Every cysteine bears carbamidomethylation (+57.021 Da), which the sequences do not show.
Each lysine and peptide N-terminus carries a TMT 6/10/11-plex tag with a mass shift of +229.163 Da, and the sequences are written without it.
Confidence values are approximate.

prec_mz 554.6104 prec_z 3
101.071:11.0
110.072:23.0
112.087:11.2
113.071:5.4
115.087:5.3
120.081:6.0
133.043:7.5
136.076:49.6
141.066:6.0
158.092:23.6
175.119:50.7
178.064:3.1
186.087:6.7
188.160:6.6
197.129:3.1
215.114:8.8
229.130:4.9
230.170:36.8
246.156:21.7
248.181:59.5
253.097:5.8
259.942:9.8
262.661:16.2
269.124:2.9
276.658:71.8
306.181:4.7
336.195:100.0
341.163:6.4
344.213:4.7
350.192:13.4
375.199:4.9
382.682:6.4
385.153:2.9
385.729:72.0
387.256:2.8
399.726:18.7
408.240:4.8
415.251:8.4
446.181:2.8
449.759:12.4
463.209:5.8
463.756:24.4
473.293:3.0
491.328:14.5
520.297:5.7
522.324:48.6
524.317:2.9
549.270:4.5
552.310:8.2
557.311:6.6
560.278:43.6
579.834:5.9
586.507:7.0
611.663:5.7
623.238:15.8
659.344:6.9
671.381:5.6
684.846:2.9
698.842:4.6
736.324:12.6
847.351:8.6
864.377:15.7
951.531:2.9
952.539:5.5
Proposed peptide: none found
Observed mass: 1660.809 Da

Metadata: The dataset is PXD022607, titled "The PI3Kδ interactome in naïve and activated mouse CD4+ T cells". The biological material was derived from Mus musculus. Recorded for this sample: material: CD4+ T cell blasts; extract: streptavidin affinity purification; mixed: p110δ-AviTag vs control pull-down, unstimulated vs TCR-stimulated. Enzyme used for proteolysis: trypsin. How were the spectra acquired? On Q Exactive Plus, using HCD.